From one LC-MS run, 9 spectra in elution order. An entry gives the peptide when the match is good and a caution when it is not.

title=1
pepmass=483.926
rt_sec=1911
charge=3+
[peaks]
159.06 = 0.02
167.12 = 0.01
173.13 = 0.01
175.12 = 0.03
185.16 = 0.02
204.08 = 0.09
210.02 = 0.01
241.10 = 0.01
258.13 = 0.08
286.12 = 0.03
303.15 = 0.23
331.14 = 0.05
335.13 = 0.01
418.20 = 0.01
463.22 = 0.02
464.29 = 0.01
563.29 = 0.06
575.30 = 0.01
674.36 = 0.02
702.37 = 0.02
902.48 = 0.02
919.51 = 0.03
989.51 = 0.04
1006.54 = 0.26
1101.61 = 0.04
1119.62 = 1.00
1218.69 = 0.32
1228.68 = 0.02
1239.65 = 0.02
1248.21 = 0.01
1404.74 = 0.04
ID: RMSVTVVGTVEGGR as its M+2 isotope - 60%
Peak labels:
  175.12 y1
  418.20 y4
  575.30 b5
  674.36 b6

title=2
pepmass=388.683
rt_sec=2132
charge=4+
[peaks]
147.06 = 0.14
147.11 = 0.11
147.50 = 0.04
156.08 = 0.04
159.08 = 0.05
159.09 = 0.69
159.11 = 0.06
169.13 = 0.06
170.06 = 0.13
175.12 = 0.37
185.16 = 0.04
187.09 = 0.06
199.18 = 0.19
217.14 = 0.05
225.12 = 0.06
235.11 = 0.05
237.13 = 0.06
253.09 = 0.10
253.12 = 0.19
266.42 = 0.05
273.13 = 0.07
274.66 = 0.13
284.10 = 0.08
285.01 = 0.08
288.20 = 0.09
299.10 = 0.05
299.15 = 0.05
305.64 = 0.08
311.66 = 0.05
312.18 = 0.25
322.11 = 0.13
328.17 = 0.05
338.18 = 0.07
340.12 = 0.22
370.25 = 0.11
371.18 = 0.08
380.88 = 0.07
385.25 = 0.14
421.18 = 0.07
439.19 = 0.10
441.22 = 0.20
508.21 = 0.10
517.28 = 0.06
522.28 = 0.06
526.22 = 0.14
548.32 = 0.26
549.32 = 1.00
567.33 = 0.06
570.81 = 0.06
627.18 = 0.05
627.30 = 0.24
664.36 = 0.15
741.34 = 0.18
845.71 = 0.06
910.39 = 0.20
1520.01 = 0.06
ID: SDHVSVWNWEHR - 99%
Peak labels:
  159.09 immonium W
  175.12 y1
  237.13 int HV
  253.09 int DH
  305.64 y4-NH3^2
  312.18 y2
  322.11 b3-H2O
  340.12 b3
  371.18 y5^2
  421.18 b4-H2O
  439.19 b4
  441.22 y3
  508.21 b5-H2O
  526.22 b5
  627.30 y4
  741.34 y5
  910.39 y6-NH3

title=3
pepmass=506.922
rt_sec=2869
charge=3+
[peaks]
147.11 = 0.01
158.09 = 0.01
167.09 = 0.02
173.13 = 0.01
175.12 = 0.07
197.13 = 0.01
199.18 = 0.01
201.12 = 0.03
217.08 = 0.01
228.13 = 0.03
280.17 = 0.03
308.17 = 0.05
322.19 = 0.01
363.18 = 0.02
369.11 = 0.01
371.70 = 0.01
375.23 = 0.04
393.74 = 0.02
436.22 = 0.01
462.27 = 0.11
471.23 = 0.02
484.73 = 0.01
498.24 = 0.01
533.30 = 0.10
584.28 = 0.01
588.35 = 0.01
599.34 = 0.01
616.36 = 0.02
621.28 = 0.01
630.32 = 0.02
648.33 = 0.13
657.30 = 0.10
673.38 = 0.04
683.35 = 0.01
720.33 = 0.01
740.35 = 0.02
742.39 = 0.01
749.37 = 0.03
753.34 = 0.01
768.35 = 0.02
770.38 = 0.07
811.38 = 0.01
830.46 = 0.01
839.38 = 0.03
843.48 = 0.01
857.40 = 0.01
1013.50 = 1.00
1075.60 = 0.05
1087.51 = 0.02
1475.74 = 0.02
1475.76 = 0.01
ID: LH(cam)YADLTDASSLR - 50%; else (cam)-LHYADLTDASSLR - 25%
Localization is not certain.
Peak labels, taking the likeliest candidate:
  158.09 y1-NH3
  175.12 y1
  308.17 b2
  375.23 y3
  436.22 b7^2
  462.27 y4
  471.23 b3
  484.73 b8-H2O^2
  533.30 y5
  630.32 y6-H2O
  648.33 y6
  657.30 b5
  742.39 a6
  749.37 y7
  770.38 b6

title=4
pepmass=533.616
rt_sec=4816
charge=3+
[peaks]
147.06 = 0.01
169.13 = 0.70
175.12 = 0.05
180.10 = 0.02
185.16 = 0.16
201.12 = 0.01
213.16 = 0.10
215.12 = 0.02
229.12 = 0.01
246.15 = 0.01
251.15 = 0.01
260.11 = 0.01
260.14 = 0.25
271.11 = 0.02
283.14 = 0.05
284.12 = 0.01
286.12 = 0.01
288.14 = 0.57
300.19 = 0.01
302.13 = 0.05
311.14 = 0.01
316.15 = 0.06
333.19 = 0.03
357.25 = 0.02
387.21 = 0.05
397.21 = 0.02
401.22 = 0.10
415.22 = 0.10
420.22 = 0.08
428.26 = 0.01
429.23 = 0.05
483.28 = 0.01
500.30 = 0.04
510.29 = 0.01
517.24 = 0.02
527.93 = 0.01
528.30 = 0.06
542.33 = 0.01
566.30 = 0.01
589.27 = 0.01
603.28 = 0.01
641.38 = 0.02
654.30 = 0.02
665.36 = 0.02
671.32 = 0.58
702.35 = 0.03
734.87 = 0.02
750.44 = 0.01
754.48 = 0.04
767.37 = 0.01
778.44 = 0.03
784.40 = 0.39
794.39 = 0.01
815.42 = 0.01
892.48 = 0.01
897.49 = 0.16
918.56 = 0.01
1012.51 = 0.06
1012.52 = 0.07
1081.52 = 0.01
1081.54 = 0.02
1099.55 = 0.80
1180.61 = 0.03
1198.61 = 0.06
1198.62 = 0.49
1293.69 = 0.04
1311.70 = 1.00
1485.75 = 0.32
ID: (carb)-LMLVSDIIHNSSAR - 45%; else (carb)-LMLVSDILHNSSAR - 30%
The sequence fits with Ile and with Leu.
Peak labels, taking the likeliest candidate:
  175.12 y1
  185.16 int LV-CO
  201.12 int DI-CO
  213.16 int LV
  229.12 int DI
  246.15 y2
  251.15 int IH
  260.14 a2
  288.14 b2
  300.19 int LVS
  302.13 int VSD
  316.15 int SDI
  333.19 y3
  401.22 b3
  415.22 int LVSD
  420.22 y4
  429.23 int SDII
  517.24 y5-NH3
  654.30 y6-NH3
  671.32 y6
  702.35 b6
  784.40 y7
  897.49 y8
  1012.52 y9
  1081.54 y10-H2O
  1099.55 y10
  1180.61 y11-H2O
  1198.62 y11
  1293.69 y12-H2O
  1311.70 y12

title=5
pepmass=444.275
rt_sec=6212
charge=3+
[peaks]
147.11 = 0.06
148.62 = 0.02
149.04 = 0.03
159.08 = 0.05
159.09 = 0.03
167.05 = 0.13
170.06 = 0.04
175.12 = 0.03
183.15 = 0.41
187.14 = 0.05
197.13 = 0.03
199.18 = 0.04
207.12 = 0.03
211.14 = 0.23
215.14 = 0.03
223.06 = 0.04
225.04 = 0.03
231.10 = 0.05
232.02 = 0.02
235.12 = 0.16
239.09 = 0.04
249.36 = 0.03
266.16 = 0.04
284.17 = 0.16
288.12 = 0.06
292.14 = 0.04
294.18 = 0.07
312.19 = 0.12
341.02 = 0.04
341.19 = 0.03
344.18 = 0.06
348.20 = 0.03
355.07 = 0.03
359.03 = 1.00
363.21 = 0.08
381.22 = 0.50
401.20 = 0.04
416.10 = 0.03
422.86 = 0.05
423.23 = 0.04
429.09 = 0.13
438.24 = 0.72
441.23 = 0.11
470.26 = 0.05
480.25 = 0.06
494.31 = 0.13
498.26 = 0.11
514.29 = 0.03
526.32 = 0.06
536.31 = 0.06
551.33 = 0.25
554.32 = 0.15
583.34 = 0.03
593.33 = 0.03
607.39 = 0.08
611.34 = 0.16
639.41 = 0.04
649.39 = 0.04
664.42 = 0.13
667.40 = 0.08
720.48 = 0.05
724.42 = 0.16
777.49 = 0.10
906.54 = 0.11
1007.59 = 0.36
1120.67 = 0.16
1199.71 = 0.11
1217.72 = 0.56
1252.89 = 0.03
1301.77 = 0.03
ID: IPLTE(cam)LLLPHK - 35%; else IPLTELLLPH(cam)K - 5%
Localization is not certain.
Peak labels, taking the likeliest candidate:
  147.11 y1
  183.15 a2
  187.14 int LT-CO
  197.13 int LT-H2O
  211.14 b2
  215.14 int LT
  235.12 int PH
  266.16 y2-H2O
  284.17 y2
  288.12 int TE(cam)
  294.18 int PLT-H2O
  312.19 int PLT
  348.20 int LPH
  363.21 y3-H2O
  381.22 y3
  401.20 int LTE(cam)
  494.31 y4
  498.26 int PLTE(cam)
  526.32 int E(cam)LLL
  583.34 a5
  593.33 b5-H2O
  607.39 y5
  611.34 b5
  720.48 y6
  724.42 b6
  906.54 y7
  1007.59 y8
  1120.67 y9
  1199.71 y10-H2O
  1217.72 y10

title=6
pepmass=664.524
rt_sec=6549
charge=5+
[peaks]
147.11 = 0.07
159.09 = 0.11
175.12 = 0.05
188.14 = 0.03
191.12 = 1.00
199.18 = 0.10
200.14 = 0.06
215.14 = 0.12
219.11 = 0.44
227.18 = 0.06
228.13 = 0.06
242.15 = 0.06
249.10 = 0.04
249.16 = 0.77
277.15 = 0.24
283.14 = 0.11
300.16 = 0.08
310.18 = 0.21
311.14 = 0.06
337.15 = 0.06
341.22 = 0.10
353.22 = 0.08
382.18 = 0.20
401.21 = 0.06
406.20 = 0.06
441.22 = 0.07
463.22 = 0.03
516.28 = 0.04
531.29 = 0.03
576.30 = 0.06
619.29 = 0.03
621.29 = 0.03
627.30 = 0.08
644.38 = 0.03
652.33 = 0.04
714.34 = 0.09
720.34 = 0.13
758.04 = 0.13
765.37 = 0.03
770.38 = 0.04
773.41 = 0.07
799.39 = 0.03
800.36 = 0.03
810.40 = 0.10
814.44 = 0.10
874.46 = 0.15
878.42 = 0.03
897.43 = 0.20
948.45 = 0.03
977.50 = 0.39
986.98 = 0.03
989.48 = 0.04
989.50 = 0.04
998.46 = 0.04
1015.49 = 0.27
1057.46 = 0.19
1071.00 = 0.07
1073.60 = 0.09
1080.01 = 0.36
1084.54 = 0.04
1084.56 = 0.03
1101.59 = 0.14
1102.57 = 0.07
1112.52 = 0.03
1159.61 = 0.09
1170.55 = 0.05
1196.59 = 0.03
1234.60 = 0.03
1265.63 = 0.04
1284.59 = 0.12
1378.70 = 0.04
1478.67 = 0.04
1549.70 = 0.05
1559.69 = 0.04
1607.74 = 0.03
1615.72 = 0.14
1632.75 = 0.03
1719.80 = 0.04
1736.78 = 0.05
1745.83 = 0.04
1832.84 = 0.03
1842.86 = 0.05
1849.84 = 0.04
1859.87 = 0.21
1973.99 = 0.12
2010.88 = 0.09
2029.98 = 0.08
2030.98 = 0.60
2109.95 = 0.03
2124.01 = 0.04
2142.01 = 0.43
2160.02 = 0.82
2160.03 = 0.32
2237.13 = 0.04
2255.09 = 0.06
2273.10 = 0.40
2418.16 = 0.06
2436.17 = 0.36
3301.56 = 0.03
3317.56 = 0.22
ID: no confident match

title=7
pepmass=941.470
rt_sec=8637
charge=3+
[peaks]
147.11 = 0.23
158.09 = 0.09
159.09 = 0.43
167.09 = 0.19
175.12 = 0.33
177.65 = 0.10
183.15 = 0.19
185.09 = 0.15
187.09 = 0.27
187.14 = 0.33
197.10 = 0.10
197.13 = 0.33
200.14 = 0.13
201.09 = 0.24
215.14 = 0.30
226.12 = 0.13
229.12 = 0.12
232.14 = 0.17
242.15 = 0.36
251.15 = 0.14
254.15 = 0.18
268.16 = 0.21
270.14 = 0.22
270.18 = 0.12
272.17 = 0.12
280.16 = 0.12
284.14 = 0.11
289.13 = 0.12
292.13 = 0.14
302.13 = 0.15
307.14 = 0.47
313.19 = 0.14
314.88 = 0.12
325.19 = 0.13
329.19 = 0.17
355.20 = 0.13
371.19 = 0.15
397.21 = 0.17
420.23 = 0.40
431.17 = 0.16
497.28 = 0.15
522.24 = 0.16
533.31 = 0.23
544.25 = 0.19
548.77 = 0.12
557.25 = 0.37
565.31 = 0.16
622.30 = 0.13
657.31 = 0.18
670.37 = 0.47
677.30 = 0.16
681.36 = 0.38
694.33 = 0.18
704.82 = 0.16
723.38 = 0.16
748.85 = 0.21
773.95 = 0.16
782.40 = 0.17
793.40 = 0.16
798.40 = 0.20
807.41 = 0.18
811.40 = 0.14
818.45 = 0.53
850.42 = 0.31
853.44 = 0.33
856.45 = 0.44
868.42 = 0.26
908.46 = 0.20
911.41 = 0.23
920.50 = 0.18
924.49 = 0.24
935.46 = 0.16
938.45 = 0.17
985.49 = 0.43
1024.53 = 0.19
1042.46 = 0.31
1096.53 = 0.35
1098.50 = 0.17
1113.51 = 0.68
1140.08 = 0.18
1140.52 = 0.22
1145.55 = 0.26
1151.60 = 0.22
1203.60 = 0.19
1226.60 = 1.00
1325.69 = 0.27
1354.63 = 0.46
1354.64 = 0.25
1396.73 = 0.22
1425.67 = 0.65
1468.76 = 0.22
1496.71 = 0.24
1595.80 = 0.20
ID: LTAEETEHMALQAAVLQEWHILC(cam)K as its M+1 isotope - 95%
Peak labels:
  147.11 y1
  159.09 immonium W
  187.14 a2
  197.13 b2-H2O
  201.09 int AE
  215.14 b2
  242.15 int LQ
  251.15 int HI
  268.16 b3-H2O
  289.13 y2-H2O
  302.13 int TAE
  307.14 y2
  313.19 int ALQ
  371.19 int LQE
  397.21 b4-H2O
  420.23 y3
  431.17 int TAEE
  533.31 y4
  544.25 b5
  548.77 y8-NH3^2
  557.25 b10^2
  670.37 y5
  704.82 b13-NH3^2
  748.85 b14^2
  798.40 b15^2
  856.45 y6
  911.41 b8
  935.46 prec-NH3^3
  985.49 y7
  1024.53 y17^2
  1042.46 b9
  1096.53 y8-NH3
  1113.51 b10
  1325.69 y10
  1354.63 b12
  1354.64 y23^2
  1396.73 y11
  1425.67 b13
  1496.71 b14
  1595.80 b15

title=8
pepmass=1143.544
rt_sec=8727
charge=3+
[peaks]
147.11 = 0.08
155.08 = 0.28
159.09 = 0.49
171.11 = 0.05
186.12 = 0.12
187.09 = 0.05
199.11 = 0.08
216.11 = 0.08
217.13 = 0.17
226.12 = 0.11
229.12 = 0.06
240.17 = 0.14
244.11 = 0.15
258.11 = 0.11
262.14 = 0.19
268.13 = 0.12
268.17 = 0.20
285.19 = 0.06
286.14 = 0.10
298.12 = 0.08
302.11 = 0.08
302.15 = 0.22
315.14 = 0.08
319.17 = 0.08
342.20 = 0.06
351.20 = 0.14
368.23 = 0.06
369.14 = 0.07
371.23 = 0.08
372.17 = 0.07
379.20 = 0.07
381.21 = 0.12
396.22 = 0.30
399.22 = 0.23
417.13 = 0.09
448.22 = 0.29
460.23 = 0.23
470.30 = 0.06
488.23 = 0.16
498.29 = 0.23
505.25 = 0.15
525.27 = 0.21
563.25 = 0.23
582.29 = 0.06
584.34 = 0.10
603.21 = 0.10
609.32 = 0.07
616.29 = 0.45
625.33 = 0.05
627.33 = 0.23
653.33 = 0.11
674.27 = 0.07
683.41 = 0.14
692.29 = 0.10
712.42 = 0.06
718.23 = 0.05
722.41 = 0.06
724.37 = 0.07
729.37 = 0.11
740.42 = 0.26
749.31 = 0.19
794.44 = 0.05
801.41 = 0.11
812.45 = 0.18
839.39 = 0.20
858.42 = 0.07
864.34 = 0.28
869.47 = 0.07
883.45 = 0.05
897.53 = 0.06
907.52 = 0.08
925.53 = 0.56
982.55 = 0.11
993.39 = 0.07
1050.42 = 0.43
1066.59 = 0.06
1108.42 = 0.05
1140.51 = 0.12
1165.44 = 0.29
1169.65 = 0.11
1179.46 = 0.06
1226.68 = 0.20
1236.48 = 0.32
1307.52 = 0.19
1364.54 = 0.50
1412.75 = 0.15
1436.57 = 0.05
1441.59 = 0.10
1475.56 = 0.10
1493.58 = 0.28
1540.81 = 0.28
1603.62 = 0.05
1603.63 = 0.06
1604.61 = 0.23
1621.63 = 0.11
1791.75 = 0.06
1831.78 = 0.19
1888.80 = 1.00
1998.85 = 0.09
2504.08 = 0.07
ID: GKPTSLVELPFGWQPGIQEGAADWD(cam)EDWDK - 50%; else GKPTSLVELPFGWQPGIQEGAADWDE(cam)DWDK - 25%
Localization is not certain.
Peak labels, taking the likeliest candidate:
  147.11 y1
  155.08 int PG
  159.09 immonium W
  171.11 int GI
  186.12 b2
  199.11 int PT
  216.11 int GW-CO
  226.12 int QP
  229.12 int VE
  244.11 int GW
  258.11 int QE
  262.14 y2
  268.13 int PTS-H2O
  268.17 int PGI
  286.14 int PTS
  302.15 int PFG
  342.20 int LVE
  372.17 int GWQ
  396.22 int QPGI
  399.22 int PTSL
  448.22 y3
  488.23 int PFGW
  498.29 int PTSLV
  525.27 int PGIQE
  563.25 y4
  582.29 int PGIQEG
  584.34 b6
  603.21 int DWD(cam)E
  616.29 int PFGWQ
  627.33 int PTSLVE
  674.27 y5-H2O
  683.41 b7
  692.29 y5
  794.44 b8-H2O
  812.45 b8
  864.34 y6
  907.52 b9-H2O
  925.53 b9
  1050.42 y7
  1165.44 y8
  1169.65 b11
  1226.68 b12
  1236.48 y9
  1307.52 y10
  1364.54 y11
  1412.75 b13
  1475.56 y12-H2O
  1493.58 y12
  1540.81 b14
  1603.63 y13-H2O
  1604.61 y13-NH3
  1621.63 y13
  1791.75 y15
  1888.80 y16
  1998.85 y17-H2O
  2504.08 y21

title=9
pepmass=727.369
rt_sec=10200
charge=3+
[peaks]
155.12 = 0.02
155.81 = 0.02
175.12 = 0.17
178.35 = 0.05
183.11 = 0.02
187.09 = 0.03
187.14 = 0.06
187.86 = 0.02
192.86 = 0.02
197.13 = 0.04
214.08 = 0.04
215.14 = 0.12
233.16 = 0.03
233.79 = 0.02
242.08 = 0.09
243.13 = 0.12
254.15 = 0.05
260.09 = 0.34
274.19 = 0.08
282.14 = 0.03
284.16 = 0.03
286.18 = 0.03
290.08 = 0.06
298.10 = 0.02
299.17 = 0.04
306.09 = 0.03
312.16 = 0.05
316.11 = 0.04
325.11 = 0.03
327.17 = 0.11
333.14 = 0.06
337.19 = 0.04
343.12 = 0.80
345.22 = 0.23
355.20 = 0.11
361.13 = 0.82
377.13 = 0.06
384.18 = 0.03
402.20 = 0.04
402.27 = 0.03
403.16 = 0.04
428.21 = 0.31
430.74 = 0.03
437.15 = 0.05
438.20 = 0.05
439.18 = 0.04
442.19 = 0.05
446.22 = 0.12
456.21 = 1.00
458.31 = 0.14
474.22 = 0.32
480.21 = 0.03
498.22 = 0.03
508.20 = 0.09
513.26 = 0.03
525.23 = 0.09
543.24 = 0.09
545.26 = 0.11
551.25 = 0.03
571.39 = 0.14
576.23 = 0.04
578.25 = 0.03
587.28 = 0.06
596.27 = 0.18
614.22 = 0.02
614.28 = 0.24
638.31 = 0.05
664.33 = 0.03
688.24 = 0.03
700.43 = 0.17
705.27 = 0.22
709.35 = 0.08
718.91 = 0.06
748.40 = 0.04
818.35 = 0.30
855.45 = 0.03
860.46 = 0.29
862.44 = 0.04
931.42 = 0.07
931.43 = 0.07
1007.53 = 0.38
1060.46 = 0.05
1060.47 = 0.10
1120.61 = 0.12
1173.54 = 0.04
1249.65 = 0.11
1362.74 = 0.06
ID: (carb)-MMAAQEILELFC(cam)ELIAVR - 80%
Peak labels:
  175.12 y1
  274.19 y2
  306.09 b2
  345.22 y3
  377.13 b3
  403.16 int C(cam)EL
  430.74 y7^2
  458.31 y4
  571.39 y5
  688.24 b6-NH3
  700.43 y6
  705.27 b6
  818.35 b7
  860.46 y7
  931.43 b8
  1007.53 y8
  1060.47 b9
  1120.61 y9
  1173.54 b10
  1249.65 y10
  1362.74 y11

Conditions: Material from Arabidopsis thaliana was analysed. Digestion: trypsin. Method used for fragmentation: HCD.